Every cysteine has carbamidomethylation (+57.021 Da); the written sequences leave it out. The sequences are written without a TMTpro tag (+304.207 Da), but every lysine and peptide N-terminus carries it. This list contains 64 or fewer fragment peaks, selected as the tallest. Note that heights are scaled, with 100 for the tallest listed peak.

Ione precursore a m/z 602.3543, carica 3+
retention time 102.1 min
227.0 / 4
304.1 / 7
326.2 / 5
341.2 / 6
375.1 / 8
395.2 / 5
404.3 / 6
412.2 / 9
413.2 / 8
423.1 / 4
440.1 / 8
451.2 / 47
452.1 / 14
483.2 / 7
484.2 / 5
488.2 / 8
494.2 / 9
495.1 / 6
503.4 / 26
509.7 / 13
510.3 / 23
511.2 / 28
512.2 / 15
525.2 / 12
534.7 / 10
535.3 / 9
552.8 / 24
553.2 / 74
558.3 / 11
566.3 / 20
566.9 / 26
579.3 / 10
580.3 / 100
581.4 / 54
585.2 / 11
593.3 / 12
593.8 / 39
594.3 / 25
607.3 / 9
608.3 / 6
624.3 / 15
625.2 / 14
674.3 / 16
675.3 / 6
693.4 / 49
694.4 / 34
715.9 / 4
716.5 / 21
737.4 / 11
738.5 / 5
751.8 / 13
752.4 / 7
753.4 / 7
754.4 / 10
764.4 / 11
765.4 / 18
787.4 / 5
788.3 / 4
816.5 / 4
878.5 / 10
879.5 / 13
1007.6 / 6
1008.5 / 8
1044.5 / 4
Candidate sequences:
* FIATPALLADLAER (prob. 0.90)
Modifications: only the fixed ones
Precursor mass error: -0.5 ppm
Matched intensity: 18%
From protein: Isopenicillin N-epimerase (KY5_0714, A0A291Q2A3)
Location: 200-213
Species: Streptomyces formicae
Neutral mass: 1804.041 Da
Stretches of unproven order: F1-T4, P5-A6, A9-D10, E13-R14
Labelled peaks: y2 +ER (304.1), y3 +A (375.1), y4 +L (488.2), y6 +AD (674.3), y7 +L (787.4), y8++ +L (451.2), y10++ +PA (534.7), b4 (737.4), b7++ +PAL (509.7), b8++ +L (566.3), b11++ +ADL (715.9), b12++ +A (751.8), y11++ or y5-H2O (585.2), y6 M+1 (675.3), b4 M+1 (738.5)

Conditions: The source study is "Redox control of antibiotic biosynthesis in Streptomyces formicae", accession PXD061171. The sample under study is from Streptomyces formicae. The sample: material: whole-cell biomass; medium: SFM agar; time: 5 days growth. enzyme=trypsin. The peptide ions were fragmented by CID; the mass spectrometer was Orbitrap Eclipse. Fragment m/z values are accurate only to about 0.5.